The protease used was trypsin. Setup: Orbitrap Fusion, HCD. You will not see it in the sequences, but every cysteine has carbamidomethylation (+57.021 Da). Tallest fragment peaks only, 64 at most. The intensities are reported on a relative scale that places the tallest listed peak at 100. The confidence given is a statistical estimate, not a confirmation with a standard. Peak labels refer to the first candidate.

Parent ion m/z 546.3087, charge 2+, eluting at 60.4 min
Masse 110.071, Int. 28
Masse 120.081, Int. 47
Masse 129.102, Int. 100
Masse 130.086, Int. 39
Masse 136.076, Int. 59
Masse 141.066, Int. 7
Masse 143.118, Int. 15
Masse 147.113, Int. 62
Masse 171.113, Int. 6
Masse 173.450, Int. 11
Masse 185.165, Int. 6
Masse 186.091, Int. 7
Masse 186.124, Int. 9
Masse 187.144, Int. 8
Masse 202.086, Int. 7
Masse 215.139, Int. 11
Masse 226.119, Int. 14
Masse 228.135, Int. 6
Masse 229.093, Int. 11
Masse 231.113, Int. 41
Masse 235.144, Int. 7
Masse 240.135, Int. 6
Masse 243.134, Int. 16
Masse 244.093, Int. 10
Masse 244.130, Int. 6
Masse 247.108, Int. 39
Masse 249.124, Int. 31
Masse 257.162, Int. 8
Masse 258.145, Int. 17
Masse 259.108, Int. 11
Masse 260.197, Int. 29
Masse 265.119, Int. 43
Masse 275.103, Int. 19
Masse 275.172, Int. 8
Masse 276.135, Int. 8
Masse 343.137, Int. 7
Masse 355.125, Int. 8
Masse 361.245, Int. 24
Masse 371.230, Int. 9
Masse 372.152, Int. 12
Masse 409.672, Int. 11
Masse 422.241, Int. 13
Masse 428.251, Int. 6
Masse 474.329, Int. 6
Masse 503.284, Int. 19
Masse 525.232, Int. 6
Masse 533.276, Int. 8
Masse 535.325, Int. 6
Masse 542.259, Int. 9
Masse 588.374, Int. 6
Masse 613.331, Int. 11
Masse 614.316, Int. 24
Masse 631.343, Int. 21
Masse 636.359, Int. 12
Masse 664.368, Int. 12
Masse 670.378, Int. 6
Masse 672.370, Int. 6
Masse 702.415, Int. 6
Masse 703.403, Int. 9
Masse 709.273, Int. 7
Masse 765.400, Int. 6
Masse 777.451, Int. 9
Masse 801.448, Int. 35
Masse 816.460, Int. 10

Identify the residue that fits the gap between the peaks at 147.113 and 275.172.
The gap comes to 128.059. The residue that fits is glutamine (Q), residue mass 128.059.

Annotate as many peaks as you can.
{"147.113": "y1", "275.172": "y2", "422.241": "y3", "535.325": "y4", "664.368": "y5", "777.451": "y6", "428.251": "b4", "670.378": "b6", "129.102": "y1-H2O", "130.086": "y1-NH3", "257.162": "y2-H2O", "258.145": "y2-NH3", "371.230": "internal KIE", "503.284": "internal IEIF", "120.081": "imm(F)"}

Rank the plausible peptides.
ADKIEIFQK [0.99]

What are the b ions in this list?
b4 and b6.

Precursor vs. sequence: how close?
Calculated m/z: 546.3084; error: +0.5 ppm.